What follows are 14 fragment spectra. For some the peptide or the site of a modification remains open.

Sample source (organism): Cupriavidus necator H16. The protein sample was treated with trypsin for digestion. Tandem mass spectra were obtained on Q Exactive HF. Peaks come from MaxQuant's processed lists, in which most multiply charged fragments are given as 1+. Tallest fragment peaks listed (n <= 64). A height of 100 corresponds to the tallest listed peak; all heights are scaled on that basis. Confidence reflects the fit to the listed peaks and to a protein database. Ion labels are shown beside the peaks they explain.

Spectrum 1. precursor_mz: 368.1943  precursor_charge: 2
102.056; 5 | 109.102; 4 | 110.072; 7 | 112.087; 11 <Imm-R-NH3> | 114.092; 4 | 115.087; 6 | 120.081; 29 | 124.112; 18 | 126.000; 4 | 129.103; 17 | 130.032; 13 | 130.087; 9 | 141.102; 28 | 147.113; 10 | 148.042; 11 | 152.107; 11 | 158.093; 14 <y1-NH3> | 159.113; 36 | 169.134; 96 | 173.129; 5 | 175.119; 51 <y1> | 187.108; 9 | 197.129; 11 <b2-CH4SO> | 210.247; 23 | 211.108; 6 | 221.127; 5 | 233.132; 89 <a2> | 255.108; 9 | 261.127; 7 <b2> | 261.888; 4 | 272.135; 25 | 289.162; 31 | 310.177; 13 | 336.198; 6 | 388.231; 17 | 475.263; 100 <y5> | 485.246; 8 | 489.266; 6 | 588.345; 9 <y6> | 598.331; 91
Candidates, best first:
1. M[+15.9949]LGSVGR: 0.35

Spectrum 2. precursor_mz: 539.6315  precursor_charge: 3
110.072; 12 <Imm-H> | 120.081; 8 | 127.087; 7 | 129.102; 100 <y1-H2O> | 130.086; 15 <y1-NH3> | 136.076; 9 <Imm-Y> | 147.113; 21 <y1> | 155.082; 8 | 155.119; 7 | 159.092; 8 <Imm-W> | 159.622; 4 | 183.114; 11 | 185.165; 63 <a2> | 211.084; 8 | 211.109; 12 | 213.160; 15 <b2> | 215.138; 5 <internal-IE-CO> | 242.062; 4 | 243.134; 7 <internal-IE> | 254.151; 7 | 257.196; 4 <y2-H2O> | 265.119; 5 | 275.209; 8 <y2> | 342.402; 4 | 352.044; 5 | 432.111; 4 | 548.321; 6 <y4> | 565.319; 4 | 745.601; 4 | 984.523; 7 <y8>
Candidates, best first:
1. VIEYKGEHISWKK: 0.90
Protein: Putative methyltransferase (H16_A3682, Q0K5I2)
Residues: 46-58
Protein's organism: Cupriavidus necator

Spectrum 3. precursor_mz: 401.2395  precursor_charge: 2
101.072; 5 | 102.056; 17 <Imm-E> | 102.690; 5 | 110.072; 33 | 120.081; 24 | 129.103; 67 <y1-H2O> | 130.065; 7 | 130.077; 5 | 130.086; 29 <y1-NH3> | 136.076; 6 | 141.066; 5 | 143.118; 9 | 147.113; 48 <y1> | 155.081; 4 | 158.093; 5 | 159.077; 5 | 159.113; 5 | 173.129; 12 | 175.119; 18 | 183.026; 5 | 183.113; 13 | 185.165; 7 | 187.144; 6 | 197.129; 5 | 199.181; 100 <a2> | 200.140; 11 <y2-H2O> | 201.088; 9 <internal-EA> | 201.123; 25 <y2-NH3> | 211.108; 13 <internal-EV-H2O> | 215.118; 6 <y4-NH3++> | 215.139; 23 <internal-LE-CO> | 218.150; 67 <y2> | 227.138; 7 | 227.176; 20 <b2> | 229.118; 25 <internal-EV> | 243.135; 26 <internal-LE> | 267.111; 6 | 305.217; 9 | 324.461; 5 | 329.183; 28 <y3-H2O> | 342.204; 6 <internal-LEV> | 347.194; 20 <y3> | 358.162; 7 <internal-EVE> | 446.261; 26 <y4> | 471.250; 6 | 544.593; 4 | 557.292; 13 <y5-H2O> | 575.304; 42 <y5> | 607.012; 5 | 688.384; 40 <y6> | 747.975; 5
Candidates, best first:
1. ILEVEAK: 0.98
Protein: Transcription elongation factor GreA (greA1, Q0K8Y1)
Residues: 62-68
Protein's organism: Cupriavidus necator

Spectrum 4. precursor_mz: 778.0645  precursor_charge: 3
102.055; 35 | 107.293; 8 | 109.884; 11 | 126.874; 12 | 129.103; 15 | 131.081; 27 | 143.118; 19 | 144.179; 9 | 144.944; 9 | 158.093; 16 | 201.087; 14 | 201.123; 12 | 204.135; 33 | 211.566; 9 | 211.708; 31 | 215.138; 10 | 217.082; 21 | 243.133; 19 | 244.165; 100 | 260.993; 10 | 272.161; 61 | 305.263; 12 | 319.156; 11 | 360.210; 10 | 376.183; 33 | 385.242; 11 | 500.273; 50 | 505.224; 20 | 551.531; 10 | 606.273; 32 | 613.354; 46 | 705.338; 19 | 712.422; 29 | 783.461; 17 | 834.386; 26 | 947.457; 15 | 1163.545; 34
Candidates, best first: not identified

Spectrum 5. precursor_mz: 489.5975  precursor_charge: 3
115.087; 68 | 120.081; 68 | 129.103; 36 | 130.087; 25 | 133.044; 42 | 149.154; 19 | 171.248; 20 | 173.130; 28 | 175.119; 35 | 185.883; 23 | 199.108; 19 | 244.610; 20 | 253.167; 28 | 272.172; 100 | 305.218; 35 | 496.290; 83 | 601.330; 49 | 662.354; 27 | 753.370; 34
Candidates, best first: unknown

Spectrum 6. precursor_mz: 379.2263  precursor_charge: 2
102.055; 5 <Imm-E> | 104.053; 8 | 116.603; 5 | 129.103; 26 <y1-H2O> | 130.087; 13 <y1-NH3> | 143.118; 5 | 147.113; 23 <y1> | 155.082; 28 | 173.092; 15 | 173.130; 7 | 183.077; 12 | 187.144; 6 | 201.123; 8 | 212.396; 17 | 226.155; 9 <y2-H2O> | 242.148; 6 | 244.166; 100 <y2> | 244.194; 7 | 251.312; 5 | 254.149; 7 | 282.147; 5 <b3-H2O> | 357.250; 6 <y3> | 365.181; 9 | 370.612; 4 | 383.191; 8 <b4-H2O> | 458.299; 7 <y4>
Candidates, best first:
1. GEITLPK: 0.85
Protein: ATP-binding protein (DDK22_00415, A0A367PRC7)
Residues: 1749-1755
Protein's organism: Cupriavidus necator

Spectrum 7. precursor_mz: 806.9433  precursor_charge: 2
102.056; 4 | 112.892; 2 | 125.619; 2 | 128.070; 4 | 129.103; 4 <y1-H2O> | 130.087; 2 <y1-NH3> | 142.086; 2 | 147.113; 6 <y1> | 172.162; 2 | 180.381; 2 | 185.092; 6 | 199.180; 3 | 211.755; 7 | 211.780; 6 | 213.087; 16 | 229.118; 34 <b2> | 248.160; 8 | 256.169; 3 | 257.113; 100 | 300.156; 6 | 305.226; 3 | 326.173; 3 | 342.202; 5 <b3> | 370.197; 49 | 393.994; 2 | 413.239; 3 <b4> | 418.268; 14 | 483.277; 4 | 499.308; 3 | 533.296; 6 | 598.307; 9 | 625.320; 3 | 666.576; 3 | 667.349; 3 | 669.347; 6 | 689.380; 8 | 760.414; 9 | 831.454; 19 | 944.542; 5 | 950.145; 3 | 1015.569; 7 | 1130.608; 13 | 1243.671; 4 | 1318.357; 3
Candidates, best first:
1. DILAQPRFAPGKDGK: 0.40

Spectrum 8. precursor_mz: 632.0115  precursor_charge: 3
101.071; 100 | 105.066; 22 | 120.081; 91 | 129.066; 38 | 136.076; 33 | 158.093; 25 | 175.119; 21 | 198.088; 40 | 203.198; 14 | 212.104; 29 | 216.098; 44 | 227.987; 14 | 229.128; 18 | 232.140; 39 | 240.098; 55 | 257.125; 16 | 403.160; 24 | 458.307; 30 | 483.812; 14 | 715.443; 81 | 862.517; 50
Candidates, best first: unknown

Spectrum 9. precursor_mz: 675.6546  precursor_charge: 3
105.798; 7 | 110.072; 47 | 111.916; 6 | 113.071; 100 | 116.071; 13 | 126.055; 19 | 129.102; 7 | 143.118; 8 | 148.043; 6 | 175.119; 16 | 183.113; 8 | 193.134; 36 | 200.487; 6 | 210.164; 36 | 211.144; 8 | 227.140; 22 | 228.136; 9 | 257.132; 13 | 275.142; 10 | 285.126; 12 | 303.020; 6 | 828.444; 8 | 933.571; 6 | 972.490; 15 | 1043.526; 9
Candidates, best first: no reliable match

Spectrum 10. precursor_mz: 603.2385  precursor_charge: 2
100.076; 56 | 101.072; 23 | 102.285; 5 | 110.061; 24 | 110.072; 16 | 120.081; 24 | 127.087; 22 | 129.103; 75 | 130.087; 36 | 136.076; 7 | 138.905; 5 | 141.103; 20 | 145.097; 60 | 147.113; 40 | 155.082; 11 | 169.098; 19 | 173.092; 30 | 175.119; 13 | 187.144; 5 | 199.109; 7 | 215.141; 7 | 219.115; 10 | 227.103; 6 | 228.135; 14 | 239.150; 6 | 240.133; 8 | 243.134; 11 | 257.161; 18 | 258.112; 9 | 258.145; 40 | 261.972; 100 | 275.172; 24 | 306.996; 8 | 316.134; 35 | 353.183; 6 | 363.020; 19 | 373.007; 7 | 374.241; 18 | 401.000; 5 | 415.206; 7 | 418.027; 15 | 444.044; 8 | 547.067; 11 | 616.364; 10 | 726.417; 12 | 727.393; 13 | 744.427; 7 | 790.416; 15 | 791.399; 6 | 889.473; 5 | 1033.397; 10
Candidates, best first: no peptide assigned

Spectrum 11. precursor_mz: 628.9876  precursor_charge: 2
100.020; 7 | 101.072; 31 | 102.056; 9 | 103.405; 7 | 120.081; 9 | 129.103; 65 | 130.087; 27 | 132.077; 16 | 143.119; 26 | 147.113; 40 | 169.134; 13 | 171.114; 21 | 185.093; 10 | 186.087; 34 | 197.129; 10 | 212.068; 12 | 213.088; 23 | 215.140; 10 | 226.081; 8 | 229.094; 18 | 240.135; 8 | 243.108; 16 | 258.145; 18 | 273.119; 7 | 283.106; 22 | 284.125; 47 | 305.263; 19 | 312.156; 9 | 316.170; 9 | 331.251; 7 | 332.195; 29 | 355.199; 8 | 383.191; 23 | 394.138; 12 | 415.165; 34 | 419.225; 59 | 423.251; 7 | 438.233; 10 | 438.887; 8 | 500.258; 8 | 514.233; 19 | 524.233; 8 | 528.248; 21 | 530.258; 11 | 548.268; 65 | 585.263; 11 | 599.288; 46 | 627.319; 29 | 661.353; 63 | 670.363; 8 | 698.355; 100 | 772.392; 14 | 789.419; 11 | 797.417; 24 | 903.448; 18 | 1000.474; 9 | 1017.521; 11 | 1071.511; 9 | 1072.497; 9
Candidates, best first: no peptide assigned

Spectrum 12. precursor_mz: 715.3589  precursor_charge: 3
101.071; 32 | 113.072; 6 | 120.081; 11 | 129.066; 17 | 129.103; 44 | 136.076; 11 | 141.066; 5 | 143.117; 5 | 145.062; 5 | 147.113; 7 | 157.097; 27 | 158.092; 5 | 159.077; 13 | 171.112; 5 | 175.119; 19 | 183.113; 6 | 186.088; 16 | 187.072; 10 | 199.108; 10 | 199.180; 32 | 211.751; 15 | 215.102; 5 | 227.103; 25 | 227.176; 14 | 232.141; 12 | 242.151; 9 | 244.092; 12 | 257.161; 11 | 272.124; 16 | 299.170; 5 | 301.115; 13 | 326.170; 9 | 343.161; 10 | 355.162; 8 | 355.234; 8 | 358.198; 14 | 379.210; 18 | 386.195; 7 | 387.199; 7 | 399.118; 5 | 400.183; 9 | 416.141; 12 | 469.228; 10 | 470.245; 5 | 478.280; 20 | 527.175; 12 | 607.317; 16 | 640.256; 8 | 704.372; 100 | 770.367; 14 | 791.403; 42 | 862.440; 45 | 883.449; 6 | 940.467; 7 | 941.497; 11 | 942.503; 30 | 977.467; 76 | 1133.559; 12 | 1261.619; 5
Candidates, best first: unidentified

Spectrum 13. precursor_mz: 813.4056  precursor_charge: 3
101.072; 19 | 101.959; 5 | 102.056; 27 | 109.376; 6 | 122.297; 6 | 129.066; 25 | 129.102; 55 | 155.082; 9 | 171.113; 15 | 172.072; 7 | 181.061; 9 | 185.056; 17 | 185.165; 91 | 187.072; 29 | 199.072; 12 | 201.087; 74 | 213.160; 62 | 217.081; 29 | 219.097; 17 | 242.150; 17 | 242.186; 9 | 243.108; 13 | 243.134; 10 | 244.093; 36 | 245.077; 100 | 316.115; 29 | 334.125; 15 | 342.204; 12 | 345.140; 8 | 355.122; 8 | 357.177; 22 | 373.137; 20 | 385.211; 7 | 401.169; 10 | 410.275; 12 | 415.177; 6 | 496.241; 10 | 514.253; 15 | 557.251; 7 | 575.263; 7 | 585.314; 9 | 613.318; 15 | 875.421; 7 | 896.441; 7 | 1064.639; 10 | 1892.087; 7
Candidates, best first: no peptide assigned

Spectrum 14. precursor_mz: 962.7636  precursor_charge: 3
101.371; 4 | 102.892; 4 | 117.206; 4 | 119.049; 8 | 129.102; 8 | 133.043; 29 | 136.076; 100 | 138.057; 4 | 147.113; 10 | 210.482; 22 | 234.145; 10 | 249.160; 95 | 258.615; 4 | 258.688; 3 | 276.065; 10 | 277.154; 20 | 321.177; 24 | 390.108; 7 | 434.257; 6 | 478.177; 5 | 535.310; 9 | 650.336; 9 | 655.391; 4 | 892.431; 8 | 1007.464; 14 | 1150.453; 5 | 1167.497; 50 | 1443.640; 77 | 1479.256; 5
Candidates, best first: none found